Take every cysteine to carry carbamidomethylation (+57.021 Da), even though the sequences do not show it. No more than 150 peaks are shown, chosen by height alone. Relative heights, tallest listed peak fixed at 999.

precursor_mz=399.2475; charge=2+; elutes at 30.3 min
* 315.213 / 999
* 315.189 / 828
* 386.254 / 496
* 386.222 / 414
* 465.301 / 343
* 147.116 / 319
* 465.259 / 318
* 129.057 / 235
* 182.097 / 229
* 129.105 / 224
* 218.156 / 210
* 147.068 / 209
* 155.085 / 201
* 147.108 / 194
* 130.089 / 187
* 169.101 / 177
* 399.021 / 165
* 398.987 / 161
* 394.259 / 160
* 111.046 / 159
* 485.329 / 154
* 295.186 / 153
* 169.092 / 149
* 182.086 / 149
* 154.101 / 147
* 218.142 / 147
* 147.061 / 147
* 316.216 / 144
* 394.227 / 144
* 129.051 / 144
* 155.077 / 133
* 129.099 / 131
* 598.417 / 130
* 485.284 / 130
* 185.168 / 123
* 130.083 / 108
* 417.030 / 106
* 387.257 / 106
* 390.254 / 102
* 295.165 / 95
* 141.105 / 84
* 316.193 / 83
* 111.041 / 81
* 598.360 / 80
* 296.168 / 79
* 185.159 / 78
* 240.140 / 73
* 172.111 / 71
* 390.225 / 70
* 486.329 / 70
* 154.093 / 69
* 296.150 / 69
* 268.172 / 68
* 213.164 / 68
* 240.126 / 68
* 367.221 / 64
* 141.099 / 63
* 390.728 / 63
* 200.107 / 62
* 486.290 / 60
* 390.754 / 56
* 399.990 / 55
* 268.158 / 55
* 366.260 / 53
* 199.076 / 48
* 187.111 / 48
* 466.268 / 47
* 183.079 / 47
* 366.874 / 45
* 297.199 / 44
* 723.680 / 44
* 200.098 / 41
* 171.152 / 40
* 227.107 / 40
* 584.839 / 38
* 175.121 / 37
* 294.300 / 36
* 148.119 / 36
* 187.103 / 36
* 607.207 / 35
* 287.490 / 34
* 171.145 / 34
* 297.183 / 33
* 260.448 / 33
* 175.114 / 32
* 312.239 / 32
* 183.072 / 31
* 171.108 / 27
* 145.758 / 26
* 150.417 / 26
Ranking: {"QALVAPAK": "99%"}
Modifications: none
Precursor mass error: -0.3 ppm
Backbone bonds with an ion: 6 of 7
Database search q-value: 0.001
Precursor neutral mass: 796.480 Da
Fragment matches: y1-H2O+ = 129.105, y1-NH3+ = 130.089, y1+ = 147.116, y1+ M+1 = 148.119, a2+ = 172.111, b2-H2O+ = 182.097, b2-NH3+ = 183.079, b2+ = 200.107, y2+ = 218.156, APA internal = 240.140, VAP internal = 268.172, b3-H2O+ = 295.186, y3-H2O+ = 297.199, y3+ = 315.213, y3+ M+1 = 316.216, y4+ = 386.254, y4+ M+1 = 387.257, p-H2O++ = 390.254, p-H2O++ M+1 = 390.754, b4-H2O+ = 394.259, b5-H2O+ = 465.301, b5-NH3+ = 466.268, y5+ = 485.329, y5+ M+1 = 486.329, y6+ = 598.417

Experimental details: Proteins were digested with trypsin. The experiment used Orbitrap Fusion Lumos as its mass spectrometer.